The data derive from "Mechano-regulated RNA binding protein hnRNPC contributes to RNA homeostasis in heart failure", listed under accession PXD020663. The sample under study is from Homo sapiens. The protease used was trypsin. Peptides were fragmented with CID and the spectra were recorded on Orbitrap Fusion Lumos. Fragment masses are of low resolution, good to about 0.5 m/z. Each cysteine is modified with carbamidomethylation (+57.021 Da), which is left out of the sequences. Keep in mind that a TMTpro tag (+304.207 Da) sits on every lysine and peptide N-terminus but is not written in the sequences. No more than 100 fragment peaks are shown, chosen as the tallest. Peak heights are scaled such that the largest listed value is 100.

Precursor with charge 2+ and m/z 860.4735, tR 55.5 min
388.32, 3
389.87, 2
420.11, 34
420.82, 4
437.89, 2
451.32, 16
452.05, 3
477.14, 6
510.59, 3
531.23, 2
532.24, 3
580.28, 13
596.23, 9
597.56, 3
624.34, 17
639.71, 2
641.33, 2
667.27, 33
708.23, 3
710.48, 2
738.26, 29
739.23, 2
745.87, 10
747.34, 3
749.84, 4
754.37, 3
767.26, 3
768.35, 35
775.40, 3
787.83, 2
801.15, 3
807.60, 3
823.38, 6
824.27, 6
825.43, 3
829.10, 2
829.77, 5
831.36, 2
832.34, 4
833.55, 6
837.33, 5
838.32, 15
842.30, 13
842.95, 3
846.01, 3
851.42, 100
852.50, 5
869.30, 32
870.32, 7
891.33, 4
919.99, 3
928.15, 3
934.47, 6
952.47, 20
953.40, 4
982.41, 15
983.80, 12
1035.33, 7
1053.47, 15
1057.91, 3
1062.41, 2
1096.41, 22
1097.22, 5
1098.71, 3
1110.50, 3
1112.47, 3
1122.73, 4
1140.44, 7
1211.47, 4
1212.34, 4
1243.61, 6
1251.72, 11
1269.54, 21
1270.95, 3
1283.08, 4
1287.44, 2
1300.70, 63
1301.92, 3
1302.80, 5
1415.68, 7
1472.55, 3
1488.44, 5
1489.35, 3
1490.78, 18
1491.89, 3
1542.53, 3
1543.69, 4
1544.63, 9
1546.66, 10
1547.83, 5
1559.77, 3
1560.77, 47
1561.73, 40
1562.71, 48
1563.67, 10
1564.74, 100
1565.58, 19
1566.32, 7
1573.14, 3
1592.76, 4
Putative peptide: DGFNITTSEK
Confidence in the match: 0.99
Competing matches: none
Mods: only the fixed ones | Mass error: -0.7 ppm | Matched intensity: 48% | Bond coverage: 9 of 9 | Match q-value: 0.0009 | From protein: Titin (TTN, Q8WZ42) | Protein positions: 6949-6958 | Order taken from the database: none
Marked peaks:
y1+: 451.32
y2+: 580.28
y3+: 667.27
y4+: 768.35
y5+: 869.30
y6+: 982.41
y7+: 1096.41
y8+: 1243.61
y9+: 1300.70
b1+: 420.11
b2+: 477.14
b3+: 624.34
b4+: 738.26
b6+: 952.47
b7+: 1053.47
b8+: 1140.44
b9+: 1269.54
b6-H2O+: 934.47
a3+: 596.23
a5+: 823.38
a8+: 1112.47
precursor-H2O++: 851.42
b4+ isotope: 739.23
y5+ isotope: 870.32
b6+ isotope: 953.40
y7+ isotope: 1097.22